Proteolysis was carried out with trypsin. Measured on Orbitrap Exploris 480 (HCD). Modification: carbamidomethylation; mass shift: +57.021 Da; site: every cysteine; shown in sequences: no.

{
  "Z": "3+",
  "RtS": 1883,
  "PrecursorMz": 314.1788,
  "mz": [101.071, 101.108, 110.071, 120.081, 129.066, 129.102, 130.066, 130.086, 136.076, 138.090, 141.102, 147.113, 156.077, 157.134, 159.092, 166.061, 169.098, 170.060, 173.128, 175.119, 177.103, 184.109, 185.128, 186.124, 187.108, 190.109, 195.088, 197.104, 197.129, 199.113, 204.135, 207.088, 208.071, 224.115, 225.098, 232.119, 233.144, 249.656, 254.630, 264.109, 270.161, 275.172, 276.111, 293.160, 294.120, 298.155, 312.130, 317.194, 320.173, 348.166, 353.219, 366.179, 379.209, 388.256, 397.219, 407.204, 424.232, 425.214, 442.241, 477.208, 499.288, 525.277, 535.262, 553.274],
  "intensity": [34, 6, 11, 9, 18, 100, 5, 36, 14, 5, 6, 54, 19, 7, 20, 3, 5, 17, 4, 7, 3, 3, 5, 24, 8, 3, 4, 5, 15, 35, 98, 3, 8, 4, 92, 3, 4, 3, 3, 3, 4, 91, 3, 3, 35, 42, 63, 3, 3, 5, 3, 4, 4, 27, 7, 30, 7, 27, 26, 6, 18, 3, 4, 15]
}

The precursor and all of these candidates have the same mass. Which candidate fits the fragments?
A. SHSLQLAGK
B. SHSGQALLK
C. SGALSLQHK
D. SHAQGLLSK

Answer A: SHSLQLAGK. Matched b and y ions stand at 9 for A, 3 for B, 1 for C and 2 for D.

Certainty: 0.99
Ions assigned: {"imm Q": 101.071, "imm K": 101.108, "imm H": 110.071, "int AG": 129.066, "y(1)-18": 129.102, "y(1)-17": 130.086, "y(3)^2+": 138.090, "y(1)": 147.113, "int LA-28": 157.134, "int LA": 185.128, "y(2)-18": 186.124, "y(2)-17": 187.108, "a(2)": 197.104, "y(2)": 204.135, "b(2)-18": 207.088, "b(2)": 225.098, "y(3)": 275.172, "b(3)-18": 294.120, "b(3)": 312.130, "y(4)": 388.256, "a(4)": 397.219, "b(4)-18": 407.204, "b(4)": 425.214, "y(5)-17": 499.288, "a(5)": 525.277, "b(5)-18": 535.262, "b(5)": 553.274}